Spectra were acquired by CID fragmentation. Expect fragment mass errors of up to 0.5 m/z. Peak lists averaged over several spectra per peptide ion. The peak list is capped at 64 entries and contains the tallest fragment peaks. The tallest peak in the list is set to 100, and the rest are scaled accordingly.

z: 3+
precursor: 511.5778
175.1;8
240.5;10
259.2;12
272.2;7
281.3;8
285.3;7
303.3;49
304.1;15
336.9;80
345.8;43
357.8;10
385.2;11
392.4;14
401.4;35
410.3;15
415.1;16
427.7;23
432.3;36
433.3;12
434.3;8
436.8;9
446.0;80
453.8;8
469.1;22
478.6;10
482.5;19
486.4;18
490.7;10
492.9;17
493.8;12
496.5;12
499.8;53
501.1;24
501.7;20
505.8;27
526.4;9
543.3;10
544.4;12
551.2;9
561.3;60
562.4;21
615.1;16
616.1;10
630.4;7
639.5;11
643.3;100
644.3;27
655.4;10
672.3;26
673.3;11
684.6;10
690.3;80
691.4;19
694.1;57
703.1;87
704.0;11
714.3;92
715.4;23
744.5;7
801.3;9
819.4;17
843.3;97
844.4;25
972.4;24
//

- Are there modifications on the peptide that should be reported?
  No.

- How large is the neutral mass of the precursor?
  1531.712 Da. Working: subtract the proton mass 1.00728 from the m/z, then multiply by 3.

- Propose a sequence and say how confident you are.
  VREEEAEEEERK - high, 99%

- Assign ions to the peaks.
  272.2 = y4-H2O(2+); 281.3 = y4(2+); 285.3 = y2-H2O; 303.3 = y2; 345.8 = y5(2+); 357.8 = b6(2+); 385.2 = b3; 410.3 = y6(2+); 432.3 = y3; 433.3 = y3 iso1; 446.0 = y7(2+); 505.8 = precursor-H2O(3+); 543.3 = y4-H2O; 551.2 = b9(2+); 561.3 = y4; 562.4 = y4 iso1; 630.4 = y10-H2O(2+); 639.5 = y10(2+); 643.3 = b5; 644.3 = b5 iso1; 672.3 = y5-H2O; 690.3 = y5; 691.4 = y5 iso1; 694.1 = b11(2+); 714.3 = b6; 715.4 = b6 iso1; 819.4 = y6; 843.3 = b7; 844.4 = b7 iso1; 972.4 = b8